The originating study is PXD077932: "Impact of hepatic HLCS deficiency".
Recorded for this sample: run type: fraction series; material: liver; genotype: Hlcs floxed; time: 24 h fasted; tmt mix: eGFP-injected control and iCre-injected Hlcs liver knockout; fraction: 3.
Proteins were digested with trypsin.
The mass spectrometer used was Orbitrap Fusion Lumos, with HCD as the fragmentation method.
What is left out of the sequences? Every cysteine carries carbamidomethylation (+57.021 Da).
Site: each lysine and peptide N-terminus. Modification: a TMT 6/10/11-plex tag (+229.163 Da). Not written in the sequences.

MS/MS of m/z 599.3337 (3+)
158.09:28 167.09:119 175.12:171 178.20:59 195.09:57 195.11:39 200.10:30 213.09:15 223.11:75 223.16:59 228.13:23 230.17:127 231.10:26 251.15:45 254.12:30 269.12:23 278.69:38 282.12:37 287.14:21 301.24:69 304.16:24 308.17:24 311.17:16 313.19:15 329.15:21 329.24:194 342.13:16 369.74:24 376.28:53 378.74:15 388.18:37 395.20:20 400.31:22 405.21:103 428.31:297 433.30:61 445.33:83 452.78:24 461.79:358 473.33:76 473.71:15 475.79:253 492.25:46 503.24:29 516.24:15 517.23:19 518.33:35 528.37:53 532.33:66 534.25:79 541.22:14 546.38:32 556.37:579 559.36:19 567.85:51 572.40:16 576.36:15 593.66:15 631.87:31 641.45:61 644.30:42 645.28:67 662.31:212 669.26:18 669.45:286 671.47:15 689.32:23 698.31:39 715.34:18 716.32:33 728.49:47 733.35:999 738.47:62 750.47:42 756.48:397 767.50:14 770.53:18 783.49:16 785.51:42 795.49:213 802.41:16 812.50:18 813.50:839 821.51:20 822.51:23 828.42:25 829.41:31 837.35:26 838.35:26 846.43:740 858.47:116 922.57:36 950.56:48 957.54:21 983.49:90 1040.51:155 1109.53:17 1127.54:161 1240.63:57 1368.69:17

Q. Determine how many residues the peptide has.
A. It has 14 residues.

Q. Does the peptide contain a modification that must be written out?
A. Nope.

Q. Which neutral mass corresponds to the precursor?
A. Take the m/z, subtract 1.00728, multiply what remains by 3, and you get 1794.979 Da.

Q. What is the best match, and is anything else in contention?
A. VVQLSGHLAQETER
ID confidence: 99%
Alternatives: none in contention

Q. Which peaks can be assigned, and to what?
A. 158.09 [y1-NH3] | 167.09 [int(GH-CO)] | 175.12 [y1] | 195.09 [int(GH)] | 200.10 [int(AQ)] | 213.09 [int(ET-H2O)] | 223.16 [int(HL-CO)] | 228.13 [int(VQ)] | 230.17 [tag ion] | 231.10 [int(ET)] | 251.15 [int(HL)] | 282.12 [int(SGH)] | 287.14 [y2-NH3] | 301.24 [a1] | 304.16 [y2] | 308.17 [int(GHL)] | 313.19 [int(LAQ)] | 329.15 [int(AQE)] | 329.24 [b1] | 388.18 [y3-NH3] | 395.20 [int(LSGH)] | 400.31 [a2] | 405.21 [y3] | 428.31 [b2] | 475.79 [b7^2] | 492.25 [y8^2] | 516.24 [y4-H2O] | 517.23 [y4-NH3] | 528.37 [a3] | 532.33 [b8^2] | 534.25 [y4] | 556.37 [b3] | 567.85 [b9^2] | 593.66 [p-NH3^3] | 631.87 [b10^2] | 641.45 [a4] | 644.30 [y5-H2O] | 645.28 [y5-NH3] | 662.31 [y5] | 669.45 [b4] | 715.34 [y6-H2O] | 716.32 [y6-NH3] | 728.49 [a5] | 733.35 [y6] | 738.47 [b5-H2O] | 756.48 [b5] | 785.51 [a6] | 795.49 [b6-H2O] | 813.50 [b6] | 828.42 [y7-H2O] | 829.41 [y7-NH3] | 846.43 [y7] | 922.57 [a7] | 950.56 [b7] | 983.49 [y8] | 1040.51 [y9] | 1109.53 [y10-H2O] | 1127.54 [y10] | 1240.63 [y11] | 1368.69 [y12]

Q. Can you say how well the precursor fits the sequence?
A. That is an error of +0.1 ppm, since the calculated m/z is 599.3336.